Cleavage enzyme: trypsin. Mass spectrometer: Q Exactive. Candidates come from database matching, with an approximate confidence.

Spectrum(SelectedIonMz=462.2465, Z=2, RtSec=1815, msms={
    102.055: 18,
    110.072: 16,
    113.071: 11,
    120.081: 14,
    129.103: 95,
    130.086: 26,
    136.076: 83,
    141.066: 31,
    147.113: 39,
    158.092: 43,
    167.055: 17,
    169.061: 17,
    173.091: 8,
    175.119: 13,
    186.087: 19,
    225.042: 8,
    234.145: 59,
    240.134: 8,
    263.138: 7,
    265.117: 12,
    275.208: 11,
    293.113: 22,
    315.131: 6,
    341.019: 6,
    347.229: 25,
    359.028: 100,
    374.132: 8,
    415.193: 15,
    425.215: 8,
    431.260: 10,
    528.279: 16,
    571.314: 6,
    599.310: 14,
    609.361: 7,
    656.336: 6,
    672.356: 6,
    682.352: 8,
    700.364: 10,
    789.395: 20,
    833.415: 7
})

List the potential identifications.
NAEYVLSK
How sure: confident, 99%

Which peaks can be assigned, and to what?
* 102.055 = imm(E)
* 129.103 = y1-18
* 130.086 = y1-17
* 136.076 = imm(Y)
* 147.113 = y1
* 158.092 = a2
* 169.061 = b2-17
* 186.087 = b2
* 234.145 = y2
* 315.131 = b3
* 347.229 = y3
* 609.361 = y5

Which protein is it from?
Dipeptidase (FUT82_00965, A0A0B7H1H7, Treponema phagedenis), residues 450 to 457.

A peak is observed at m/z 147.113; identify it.
The ion observed at m/z 147.113 is y1. It represents the last residue (K), charge 1+.

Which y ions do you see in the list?
y1, y2, y3 and y5.